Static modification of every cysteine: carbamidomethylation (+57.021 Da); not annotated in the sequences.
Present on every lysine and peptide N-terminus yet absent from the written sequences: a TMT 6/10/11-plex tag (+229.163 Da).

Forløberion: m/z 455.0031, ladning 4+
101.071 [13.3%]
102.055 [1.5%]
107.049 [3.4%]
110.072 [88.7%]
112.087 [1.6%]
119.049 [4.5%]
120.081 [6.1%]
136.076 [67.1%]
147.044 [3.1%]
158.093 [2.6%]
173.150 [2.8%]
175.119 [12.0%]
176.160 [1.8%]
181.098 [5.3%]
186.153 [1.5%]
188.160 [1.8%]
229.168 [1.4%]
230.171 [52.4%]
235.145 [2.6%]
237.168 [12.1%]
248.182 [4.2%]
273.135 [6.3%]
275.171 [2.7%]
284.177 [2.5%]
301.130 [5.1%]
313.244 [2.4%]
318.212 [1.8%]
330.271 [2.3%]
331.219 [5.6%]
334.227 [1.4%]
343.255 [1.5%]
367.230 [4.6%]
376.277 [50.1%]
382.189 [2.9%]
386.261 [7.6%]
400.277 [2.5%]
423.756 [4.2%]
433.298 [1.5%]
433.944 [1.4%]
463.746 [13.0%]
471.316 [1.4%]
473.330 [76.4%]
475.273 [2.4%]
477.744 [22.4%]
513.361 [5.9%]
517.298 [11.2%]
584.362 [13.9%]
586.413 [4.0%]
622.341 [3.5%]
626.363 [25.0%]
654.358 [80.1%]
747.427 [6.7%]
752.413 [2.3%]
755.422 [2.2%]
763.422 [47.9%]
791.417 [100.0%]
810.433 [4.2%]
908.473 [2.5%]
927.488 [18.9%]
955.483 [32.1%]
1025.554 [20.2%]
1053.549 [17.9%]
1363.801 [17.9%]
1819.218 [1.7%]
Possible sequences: {"TWHHYVYQPK": "very strong, 99%"}
Modified residues: only the fixed ones
Calculated monoisotopic mass: 1815.9826 Da
Mass error: +0.4 ppm
Intensity explained: 78%
Cleavages seen: 8 of 9
Taxon: Homo sapiens
Precursor neutral mass: 1815.983 Da
Residues whose order the peaks leave open: Y7-Q8
Ion assignments: 101.071 imm Q, 110.072 imm H, 136.076 imm Y, 230.171 intact tag, 237.168 y2^2+, 273.135 int. HY-CO, 301.130 int. HY, 331.219 b1, 376.277 y1, 473.330 y2, 477.744 b5^2+, 517.298 b2, 584.362 y3-NH3, 626.363 a3, 654.358 b3, 747.427 y4-NH3, 763.422 a4, 791.417 b4, 1025.554 a6, 1053.549 b6

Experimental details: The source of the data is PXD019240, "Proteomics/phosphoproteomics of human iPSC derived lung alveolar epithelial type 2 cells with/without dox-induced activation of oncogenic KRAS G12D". The sample was sourced from Homo sapiens. Experimental condition: strain: iPSC line with NKX2-1 GFP and SFTPC tdTomato reporters; material: iPSC-derived alveolar epithelial type 2 cells; genotype: doxycycline-inducible KRAS G12D in AAVS1; extract: whole proteome; tmt mix: doxycycline vs vehicle. The enzyme used for digestion was trypsin. The instrument was Q Exactive HF-X. Where isotope peaks gave a fragment's charge, it was converted to its singly charged m/z.